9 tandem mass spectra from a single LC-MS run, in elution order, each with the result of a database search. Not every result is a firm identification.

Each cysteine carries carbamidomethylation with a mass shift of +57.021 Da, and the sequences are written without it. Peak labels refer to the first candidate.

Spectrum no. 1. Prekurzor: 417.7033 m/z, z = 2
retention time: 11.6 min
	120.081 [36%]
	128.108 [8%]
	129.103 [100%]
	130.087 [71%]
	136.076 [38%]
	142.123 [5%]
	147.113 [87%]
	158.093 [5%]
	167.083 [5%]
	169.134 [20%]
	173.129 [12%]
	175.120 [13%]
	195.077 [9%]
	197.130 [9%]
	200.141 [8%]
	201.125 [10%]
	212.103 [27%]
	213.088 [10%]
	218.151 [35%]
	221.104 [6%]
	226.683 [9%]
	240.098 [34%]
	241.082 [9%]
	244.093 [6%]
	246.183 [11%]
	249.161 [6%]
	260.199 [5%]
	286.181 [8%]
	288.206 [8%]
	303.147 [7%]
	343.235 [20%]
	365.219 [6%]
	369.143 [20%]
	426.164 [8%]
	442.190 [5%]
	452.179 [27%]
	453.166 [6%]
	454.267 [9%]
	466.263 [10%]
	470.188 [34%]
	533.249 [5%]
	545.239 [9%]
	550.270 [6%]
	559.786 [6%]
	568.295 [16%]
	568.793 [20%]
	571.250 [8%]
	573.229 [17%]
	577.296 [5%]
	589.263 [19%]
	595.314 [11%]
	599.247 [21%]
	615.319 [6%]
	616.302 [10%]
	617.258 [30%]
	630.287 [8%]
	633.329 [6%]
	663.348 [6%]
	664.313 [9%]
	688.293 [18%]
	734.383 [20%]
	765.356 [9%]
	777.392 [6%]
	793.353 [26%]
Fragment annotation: y1 at 147.113, y2 at 218.151, y3 at 365.219, y4 at 466.263, y5 at 577.296, b3 at 369.143, b4 at 470.188, b5 at 617.258, b6 at 688.293, y1-H2O at 129.103, y1-NH3 at 130.087, y2-H2O at 200.141, y2-NH3 at 201.125, b2-H2O at 240.098, b2-NH3 at 241.082, b4-H2O at 452.179, b4-NH3 at 453.166, b5-H2O at 599.247, a5 at 589.263, int(E[Dehydrated]T-H2O) at 195.077, int(E[Dehydrated]T) at 213.088, immonium F at 120.081
Assignment: QEE[Dehydrated]TFAK (tentative, 45%) or QE[Dehydrated]ETFAK (speculative, 30%) or QEET[Dehydrated]FAK (speculative, 15%)

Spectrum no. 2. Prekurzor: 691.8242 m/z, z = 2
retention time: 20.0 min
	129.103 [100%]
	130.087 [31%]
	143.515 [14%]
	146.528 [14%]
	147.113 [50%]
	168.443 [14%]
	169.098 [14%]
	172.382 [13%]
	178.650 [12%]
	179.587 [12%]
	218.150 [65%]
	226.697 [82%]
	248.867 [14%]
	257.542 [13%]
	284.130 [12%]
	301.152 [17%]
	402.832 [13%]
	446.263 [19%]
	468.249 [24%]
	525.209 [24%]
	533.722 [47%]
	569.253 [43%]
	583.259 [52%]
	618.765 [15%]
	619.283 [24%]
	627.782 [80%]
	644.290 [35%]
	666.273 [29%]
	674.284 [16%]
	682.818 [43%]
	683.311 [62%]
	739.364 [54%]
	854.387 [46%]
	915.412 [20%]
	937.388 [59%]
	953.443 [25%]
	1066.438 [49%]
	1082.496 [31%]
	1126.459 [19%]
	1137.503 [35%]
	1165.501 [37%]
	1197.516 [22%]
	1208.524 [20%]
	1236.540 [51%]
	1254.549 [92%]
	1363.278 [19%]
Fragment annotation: y1 at 147.113, y2 at 218.150, y4 at 446.263, y7 at 739.364, y8 at 854.387, y9 at 953.443, y10 at 1082.496, y11 at 1197.516, y12 at 1254.549, y12++ at 627.782, b3 at 301.152, b6 at 644.290, b9 at 937.388, b10 at 1066.438, b10++ at 533.722, b11 at 1165.501, b12 at 1236.540, b12++ at 618.765, y1-H2O at 129.103, y1-NH3 at 130.087, b2-NH3 at 169.098, b10-NH3++ at 525.209, a11 at 1137.503, precursor-H2O++ at 682.818, precursor-NH3++ at 683.311
Assignment: KGDEVDGVDEVAK plus a sodium ion in place of a proton (+21.982 Da), site not determined (good, 90%)

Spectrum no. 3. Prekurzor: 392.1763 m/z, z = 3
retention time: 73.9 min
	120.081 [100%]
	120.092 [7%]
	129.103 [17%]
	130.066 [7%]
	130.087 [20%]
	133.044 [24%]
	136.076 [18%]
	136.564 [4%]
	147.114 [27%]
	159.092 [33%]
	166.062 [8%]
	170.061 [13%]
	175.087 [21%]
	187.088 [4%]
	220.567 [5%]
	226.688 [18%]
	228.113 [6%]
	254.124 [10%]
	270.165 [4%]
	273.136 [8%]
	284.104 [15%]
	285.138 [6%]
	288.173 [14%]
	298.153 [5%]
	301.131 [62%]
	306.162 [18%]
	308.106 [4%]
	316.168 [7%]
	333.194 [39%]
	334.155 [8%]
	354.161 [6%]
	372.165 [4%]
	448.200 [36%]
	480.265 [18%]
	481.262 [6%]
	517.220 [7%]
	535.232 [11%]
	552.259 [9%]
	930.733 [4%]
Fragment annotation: y1 at 147.114, y2 at 333.194, y3 at 480.265, b2 at 301.131, b3 at 448.200, b4 at 535.232, y1-H2O at 129.103, y1-NH3 at 130.087, y2-NH3 at 316.168, b4-H2O at 517.220, a2 at 273.136, int(HF) at 285.138, int(FW-CO) at 306.162, int(CF) at 308.106, int(FW) at 334.155, int(HFS) at 372.165, immonium F at 120.081, immonium C(cam) at 133.044, immonium Y at 136.076, immonium W at 159.092
Assignment: YHFSCFWK (firm, 99%)

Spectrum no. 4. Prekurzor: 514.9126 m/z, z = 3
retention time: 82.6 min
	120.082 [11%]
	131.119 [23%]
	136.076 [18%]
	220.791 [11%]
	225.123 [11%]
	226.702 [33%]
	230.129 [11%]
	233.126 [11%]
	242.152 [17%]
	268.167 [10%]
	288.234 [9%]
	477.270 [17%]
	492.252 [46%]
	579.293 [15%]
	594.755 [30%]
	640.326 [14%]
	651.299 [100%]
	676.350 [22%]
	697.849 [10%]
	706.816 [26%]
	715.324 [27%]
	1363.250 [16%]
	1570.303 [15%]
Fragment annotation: y4 at 492.252, y5 at 579.293, y6 at 676.350, y10++ at 594.755, y11++ at 651.299, y12++ at 715.324, b2 at 242.152, y12-NH3++ at 706.816, b2-NH3 at 225.123, immonium Y at 136.076
Assignment: LQLEETMPSPYGR + a sodium ion in place of a proton (+21.982 Da) (site open) (good, 90%)

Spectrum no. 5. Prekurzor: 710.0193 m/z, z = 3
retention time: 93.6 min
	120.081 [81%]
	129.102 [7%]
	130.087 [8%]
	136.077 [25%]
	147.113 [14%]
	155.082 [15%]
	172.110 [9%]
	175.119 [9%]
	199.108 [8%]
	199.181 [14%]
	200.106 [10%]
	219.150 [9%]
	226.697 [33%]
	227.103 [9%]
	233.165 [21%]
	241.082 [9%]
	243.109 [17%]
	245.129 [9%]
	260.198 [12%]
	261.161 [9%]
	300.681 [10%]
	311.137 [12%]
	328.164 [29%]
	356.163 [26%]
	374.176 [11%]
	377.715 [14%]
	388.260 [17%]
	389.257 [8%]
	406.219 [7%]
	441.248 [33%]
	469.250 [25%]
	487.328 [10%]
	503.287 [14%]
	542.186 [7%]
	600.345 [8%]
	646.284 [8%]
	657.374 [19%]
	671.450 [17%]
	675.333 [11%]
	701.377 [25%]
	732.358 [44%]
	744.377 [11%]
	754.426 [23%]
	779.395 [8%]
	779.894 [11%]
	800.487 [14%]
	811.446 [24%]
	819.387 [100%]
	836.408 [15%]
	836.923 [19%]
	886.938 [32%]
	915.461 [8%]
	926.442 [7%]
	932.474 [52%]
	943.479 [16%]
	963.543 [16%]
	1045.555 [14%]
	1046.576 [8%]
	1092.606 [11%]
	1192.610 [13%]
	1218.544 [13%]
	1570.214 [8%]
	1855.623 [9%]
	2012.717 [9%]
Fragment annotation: y1 at 175.119, y3 at 389.257, y5 at 503.287, y6 at 600.345, y6++ at 300.681, y7 at 657.374, y8 at 754.426, y8++ at 377.715, y9 at 811.446, y9++ at 406.219, y15++ at 779.395, y16++ at 836.408, y17++ at 886.938, y18++ at 943.479, b3 at 243.109, b11 at 1218.544, immonium Y at 136.077, y15++ isotope at 779.894
Assignment: AGNLTNAYVYEVGPGPGGITR and a sodium ion in place of a proton (+21.982 Da), position not fixed by the fragments (good, 90%)

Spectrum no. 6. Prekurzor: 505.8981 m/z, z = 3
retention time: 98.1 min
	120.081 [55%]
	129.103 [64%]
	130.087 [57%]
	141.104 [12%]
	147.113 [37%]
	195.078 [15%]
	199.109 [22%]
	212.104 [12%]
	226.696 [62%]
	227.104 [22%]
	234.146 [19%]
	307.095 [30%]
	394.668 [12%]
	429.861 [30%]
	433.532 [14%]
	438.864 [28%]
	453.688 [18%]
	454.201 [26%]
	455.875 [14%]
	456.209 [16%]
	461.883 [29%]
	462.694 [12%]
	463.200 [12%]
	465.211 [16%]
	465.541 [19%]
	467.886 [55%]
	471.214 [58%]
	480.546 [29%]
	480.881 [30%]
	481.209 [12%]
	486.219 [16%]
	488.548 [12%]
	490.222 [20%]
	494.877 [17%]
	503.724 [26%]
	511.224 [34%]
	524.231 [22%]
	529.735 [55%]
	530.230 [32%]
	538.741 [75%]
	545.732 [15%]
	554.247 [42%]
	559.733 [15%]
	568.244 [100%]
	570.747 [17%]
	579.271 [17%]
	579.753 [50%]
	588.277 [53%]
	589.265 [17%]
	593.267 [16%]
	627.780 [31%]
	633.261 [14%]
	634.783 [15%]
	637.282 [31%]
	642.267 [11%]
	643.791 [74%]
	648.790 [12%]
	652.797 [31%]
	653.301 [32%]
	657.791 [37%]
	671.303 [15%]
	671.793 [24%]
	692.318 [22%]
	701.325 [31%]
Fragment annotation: y1 at 147.113, y2 at 234.146, y8++ at 490.222, y9++ at 538.741, y10++ at 588.277, y11++ at 652.797, y12++ at 701.325, y12+++ at 467.886, b2 at 212.104, y1-H2O at 129.103, y1-NH3 at 130.087, y8-H2O++ at 481.209, y9-H2O++ at 529.735, y9-NH3++ at 530.230, y10-H2O++ at 579.271, y11-H2O++ at 643.791, y12-H2O++ at 692.318, b2-NH3 at 195.078, immonium F at 120.081, y11++ isotope at 653.301
Assignment: NPEVPVNFAEFSK with a calcium ion in place of two protons (+37.947 Da); the site is not settled (good, 90%)

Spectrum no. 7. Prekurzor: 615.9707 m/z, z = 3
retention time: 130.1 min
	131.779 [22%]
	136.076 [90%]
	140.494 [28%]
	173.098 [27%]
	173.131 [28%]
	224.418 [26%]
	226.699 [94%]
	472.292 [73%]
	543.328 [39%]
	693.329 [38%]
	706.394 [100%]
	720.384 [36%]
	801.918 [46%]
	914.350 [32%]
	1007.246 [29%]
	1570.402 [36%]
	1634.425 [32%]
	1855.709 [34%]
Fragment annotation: y4 at 472.292, y5 at 543.328, y6 at 706.394, y12++ at 720.384, y13++ at 801.918, b7 at 914.350, immonium Y at 136.076
Assignment: ENYLEENLLYAPSLR, carrying a sodium ion in place of a proton (+21.982 Da) at an undetermined site (tentative, 40%)

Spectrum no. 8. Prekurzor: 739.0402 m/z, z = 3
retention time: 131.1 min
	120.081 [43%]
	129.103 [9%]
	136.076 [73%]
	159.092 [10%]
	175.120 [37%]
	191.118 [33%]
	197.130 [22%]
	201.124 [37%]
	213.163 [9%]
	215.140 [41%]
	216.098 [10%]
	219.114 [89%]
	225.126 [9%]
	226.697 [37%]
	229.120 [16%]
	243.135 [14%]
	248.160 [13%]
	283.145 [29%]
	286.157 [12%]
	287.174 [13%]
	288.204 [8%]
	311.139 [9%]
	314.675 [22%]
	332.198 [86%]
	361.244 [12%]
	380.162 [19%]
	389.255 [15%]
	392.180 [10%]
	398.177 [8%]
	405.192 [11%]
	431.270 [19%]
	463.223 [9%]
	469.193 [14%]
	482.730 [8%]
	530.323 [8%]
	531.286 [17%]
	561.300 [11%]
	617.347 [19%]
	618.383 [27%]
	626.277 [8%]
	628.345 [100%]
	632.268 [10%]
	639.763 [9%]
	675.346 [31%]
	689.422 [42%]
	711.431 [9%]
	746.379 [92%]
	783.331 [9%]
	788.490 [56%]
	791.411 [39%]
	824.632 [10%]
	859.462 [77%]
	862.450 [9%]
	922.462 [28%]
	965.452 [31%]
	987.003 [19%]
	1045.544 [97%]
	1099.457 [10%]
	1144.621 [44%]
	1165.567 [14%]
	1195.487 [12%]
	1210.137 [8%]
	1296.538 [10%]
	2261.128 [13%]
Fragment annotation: y2 at 248.160, y3 at 361.244, y6 at 618.383, y7 at 689.422, y8 at 788.490, y17++ at 922.462, y18++ at 987.003, b2 at 243.135, b9 at 1099.457, y1-H2O at 129.103, b2-H2O at 225.126, b10-H2O at 1195.487, b11-H2O at 1296.538, a2 at 215.140, int(AGS) at 216.098, int(LEGY) at 463.223, immonium Y at 136.076
Assignment: ELEDLEGYQNTIVAGSLITK and a sodium ion in place of a proton (+21.982 Da), position not fixed by the fragments (tentative, 40%)

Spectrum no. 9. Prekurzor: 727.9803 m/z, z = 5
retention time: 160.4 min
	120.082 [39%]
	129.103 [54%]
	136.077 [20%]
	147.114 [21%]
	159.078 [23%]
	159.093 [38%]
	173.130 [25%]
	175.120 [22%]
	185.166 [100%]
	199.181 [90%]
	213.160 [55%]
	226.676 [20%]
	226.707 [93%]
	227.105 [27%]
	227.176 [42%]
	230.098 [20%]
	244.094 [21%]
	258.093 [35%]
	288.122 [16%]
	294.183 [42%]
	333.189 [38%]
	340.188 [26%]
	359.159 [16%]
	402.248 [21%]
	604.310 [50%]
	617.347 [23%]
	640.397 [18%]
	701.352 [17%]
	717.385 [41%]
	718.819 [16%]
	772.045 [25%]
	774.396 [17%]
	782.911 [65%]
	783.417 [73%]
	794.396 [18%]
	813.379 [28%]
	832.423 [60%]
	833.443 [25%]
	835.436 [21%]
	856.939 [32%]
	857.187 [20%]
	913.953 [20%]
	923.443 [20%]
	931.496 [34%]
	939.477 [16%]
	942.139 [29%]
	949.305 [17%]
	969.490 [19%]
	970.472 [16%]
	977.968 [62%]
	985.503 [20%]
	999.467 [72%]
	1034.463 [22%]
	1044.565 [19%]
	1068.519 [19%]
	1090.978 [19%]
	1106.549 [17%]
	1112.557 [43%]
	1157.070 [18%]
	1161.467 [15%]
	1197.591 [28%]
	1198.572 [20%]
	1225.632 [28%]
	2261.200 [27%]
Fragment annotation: y1 at 175.120, y3 at 333.189, y6 at 604.310, y7 at 717.385, y8 at 832.423, y9 at 931.496, y10 at 1044.565, y13++ at 701.352, y18++ at 977.968, y21++ at 1106.549, y22++ at 1157.070, y27+++ at 942.139, b2 at 213.160, a2 at 185.166, int(SAE) at 288.122, int(SAEA) at 359.159, immonium Y at 136.077
Assignment: VLSAEALKPGMLLTGTVSSLEDHGYLVDIGVDGTR and a sodium ion in place of a proton (+21.982 Da), position not fixed by the fragments (tentative, 40%)

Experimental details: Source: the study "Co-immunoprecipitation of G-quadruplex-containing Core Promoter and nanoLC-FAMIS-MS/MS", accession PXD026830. The sample material stems from Homo sapiens. Conditions of this sample: strain: HEK293T; material: nuclear extract; extract: pull-down with biotinylated G4-containing core promoter DNA; treatment: vehicle (DMSO). The protease used was trypsin. Note that the data were acquired on Orbitrap Exploris 480 with HCD fragmentation.